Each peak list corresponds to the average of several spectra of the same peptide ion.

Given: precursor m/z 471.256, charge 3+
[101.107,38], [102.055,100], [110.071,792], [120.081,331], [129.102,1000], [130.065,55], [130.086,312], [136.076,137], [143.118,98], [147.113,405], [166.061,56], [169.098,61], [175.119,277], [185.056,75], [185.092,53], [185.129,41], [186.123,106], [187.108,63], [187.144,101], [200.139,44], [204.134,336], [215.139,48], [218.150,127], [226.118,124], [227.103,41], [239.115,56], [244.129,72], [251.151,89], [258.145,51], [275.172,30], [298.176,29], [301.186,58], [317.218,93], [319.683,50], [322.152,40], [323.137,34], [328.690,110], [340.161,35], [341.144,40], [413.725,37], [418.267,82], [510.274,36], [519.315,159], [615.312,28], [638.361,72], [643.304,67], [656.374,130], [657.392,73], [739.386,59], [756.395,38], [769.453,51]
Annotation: y1 147.113, y2 204.134, y3 317.218, y4 418.267, y5 519.315, y6 656.374, y6^2 328.690, y7 769.453, b6 643.304, b6^2 322.152, b7 756.395, y1-18 129.102, y1-17 130.086, y2-18 186.123, y2-17 187.108, y5-18^2 251.151, y6-18 638.361, y6-18^2 319.683, b3-18 340.161, b3-17 341.144, a6 615.312, int. TI-28 187.144, int. TI 215.139, int. HT 239.115, int. DK 244.129, imm K 101.107, imm H 110.071
Peptide call: NDKN(deam)GIIHTTIGK (probable) / N(deam)DKNGIIHTTIGK (unlikely)
The site of the modification is ambiguous.
Chemical formula: C60H102N18O21 | Calculated mass: 1410.7467 Da | Explained intensity: 69% | Backbone bonds with an ion: 7 of 12

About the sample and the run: organism=Escherichia coli. Fragmentation = HCD.